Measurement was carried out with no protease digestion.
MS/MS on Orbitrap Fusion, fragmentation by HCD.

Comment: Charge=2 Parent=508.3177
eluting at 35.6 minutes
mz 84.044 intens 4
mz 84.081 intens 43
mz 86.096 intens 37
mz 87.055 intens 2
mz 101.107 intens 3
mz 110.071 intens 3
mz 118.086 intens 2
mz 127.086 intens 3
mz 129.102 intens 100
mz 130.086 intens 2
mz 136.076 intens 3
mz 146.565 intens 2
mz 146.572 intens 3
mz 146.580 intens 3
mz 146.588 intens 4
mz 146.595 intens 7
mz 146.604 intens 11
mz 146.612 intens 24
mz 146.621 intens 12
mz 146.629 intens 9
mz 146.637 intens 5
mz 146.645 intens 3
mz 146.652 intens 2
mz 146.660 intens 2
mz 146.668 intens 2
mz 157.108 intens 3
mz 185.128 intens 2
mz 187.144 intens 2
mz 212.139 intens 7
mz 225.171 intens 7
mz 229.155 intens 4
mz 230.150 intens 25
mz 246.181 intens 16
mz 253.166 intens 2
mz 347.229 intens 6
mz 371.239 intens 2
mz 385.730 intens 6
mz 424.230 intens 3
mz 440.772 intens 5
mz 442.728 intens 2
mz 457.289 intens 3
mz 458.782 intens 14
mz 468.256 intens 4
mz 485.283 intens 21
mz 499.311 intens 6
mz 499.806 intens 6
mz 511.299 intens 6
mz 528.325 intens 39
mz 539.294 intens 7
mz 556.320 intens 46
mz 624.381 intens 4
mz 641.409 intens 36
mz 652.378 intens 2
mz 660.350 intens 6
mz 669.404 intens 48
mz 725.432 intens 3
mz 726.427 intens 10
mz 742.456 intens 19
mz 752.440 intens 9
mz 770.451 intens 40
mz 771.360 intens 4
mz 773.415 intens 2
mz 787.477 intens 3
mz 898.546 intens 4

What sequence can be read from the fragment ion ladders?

The precursor sits at m/z 508.3177 with charge 2+, so the neutral mass is 1014.621 Da.

y series | from C-terminus | start H2O + H+ (19.018):
y1 118.086: +99.068 = V
y2 246.181: +128.095 = K
y3 347.229: +101.048 = T
The whole peptide (MH+) lies 668.40 above the last y ion, matching a gap that this step does not resolve

Stepping through the b ions from the N-terminus, beginning from a proton (1.007):
b? 371.239: +370.232 = a gap that this step does not resolve
b? 485.283: +114.044 = N
b? 556.320: +71.037 = A
b? 669.404: +113.084 = L/I
b? 770.451: +101.047 = T
b? 898.546: +128.095 = K
Interval from the last b ion to the full peptide (MH+ less H2O): 99.07 = V

Sequence with mass gaps: {370.232}NALTKV. Each L may be isoleucine.

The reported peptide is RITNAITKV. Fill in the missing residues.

RIT weighs 370.233, for the gap of 370.232.
Calculated mass 1014.619 Da; observed 1014.621 Da.

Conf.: near certain
Identified fragments:
118.086 y_1
246.181 y_2
347.229 y_3
371.239 b_3
485.283 b_4
556.320 b_5
669.404 b_6
770.451 b_7
385.730 b_7 2+
898.546 b_8
229.155 y_2-NH3
253.166 b_2-NH3
468.256 b_4-NH3
539.294 b_5-NH3
652.378 b_6-NH3
752.440 b_7-H2O
440.772 b_8-H2O 2+
457.289 a_4
528.325 a_5
641.409 a_6
742.456 a_7
499.311 precursor-H2O 2+
499.806 precursor-NH3 2+
84.081 immonium K-NH3
86.096 immonium L/I
87.055 immonium N
101.107 immonium K